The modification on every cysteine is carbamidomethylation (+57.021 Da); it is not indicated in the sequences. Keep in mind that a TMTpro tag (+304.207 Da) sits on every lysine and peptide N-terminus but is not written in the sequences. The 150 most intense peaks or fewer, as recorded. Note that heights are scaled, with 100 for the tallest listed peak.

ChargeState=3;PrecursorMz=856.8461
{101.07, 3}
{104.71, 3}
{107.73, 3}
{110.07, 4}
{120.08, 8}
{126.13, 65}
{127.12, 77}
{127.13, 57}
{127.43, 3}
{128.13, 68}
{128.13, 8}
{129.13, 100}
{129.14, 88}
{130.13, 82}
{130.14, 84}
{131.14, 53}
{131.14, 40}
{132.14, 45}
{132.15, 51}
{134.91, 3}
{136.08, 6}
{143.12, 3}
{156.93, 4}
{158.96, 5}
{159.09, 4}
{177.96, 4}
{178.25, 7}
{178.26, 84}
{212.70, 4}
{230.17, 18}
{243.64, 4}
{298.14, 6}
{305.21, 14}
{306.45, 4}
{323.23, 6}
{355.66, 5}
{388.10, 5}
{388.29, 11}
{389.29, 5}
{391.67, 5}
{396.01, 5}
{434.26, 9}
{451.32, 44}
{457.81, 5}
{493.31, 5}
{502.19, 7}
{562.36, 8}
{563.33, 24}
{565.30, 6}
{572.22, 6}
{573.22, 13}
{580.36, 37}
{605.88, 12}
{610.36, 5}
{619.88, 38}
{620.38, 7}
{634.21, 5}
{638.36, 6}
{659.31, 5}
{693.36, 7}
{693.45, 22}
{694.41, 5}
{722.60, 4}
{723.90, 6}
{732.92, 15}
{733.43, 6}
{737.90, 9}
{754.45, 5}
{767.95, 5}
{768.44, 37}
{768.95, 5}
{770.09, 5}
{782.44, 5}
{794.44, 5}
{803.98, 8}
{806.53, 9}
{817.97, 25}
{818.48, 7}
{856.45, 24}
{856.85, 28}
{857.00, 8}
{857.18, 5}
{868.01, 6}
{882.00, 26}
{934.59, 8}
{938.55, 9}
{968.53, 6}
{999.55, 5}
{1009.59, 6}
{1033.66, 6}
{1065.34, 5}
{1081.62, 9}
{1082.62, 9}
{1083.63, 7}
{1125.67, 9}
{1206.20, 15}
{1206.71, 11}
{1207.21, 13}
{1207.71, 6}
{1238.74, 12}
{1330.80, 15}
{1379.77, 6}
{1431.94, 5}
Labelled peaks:
ion	m/z
y1	451.32
y2	580.36
y3	693.45
y4	806.53
y5	934.59
y6	1033.66
y9	1330.80
b1	434.26
b2	565.30
b3	693.36
b4	1125.67
b4^2	563.33
b5	1238.74
b5^2	619.88
b7^2	732.92
b8^2	768.44
b9^2	817.97
b10^2	882.00
b11^2	938.55
y2-H2O	562.36
p^3	856.85
int PEA	298.14
int PEAVQL	638.36
Q immonium	101.07
whole tag	305.21
reporter	126.13
reporter	127.12
reporter	127.13
reporter	128.13
reporter	128.13
reporter	129.13
reporter	129.14
reporter	130.13
reporter	130.14
reporter	131.14
reporter	131.14
reporter	132.14
reporter	132.15
b5^2 iso1	620.38
b7^2 iso1	733.43
b8^2 iso1	768.95
b9^2 iso1	818.48
p^3 iso1	857.18
Sequence: EMQKLPEAVQLIEK (99%)
Calculated mass: 2567.5178 Da; Share of listed intensity explained: 73%; Protein match: Gamma-soluble NSF attachment protein (Napg, Q9CWZ7); Position in protein: 87-100; Species: Mus musculus; Observed mass: 2567.516 Da

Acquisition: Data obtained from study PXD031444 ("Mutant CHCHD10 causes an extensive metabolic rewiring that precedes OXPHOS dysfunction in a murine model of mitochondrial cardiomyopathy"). Species sampled: Mus musculus. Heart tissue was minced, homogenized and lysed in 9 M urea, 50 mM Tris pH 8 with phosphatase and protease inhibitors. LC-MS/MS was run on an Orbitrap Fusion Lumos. Conditions of this sample: material: heart. enzyme=trypsin. Fragmentation: HCD; instrument: Orbitrap Fusion Lumos.